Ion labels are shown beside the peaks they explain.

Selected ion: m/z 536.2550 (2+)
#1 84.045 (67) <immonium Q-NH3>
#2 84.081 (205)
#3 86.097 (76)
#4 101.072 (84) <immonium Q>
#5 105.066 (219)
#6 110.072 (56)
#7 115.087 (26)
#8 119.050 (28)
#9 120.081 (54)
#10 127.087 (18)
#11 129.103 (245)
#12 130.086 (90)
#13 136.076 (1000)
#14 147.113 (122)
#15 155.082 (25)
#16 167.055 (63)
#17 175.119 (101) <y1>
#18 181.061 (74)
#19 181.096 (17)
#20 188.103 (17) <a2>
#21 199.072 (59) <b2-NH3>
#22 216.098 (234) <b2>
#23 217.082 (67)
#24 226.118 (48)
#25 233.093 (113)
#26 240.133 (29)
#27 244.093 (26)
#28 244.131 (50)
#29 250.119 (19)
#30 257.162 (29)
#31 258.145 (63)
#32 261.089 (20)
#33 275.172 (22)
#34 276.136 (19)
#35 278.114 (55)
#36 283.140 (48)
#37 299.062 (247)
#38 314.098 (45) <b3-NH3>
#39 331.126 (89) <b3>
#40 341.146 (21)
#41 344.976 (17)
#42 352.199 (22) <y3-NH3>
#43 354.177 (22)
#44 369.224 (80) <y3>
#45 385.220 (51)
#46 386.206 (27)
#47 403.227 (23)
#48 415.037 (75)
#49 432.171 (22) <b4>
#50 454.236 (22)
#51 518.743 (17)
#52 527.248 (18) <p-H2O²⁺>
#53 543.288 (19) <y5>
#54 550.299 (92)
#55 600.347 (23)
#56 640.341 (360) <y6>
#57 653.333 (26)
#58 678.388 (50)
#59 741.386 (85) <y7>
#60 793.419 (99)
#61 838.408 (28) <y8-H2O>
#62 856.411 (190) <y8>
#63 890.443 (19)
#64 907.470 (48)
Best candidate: SQDTPSSPPR
Chance of being right: 99%
Other possibilities: none
Chemical formula: C43H70N14O18; Mass error: -3.5 ppm; Share of listed intensity explained: 29%; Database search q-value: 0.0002; Precursor neutral mass: 1070.495 Da; Stretches of unproven order: S1-Q2
Another precursor seems to contribute: YNDKFQQK, 2+, precursor 535.77. Ions: y1 (147.113) | y2 (275.172) | b2 (278.114) | y3 (403.227) | y4 (550.299) | y5 (678.388) | y6 (793.419)

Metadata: The sample analysed here came from Myxococcus xanthus DK 1622. The study asks how PilY1 and four minor pilins contribute to type IVa pilus extension in Myxococcus xanthus. Label-free proteomics was used on whole-cell extracts of cells grown on CTT agar and on pull-downs of tagged PilY1.3 or PilW3 against tagged GFP controls, to find interaction partners within the pilus machine. Conditions of this sample: strain: DK1622 derivative. The digestion used trypsin. MS/MS acquired on Q Exactive.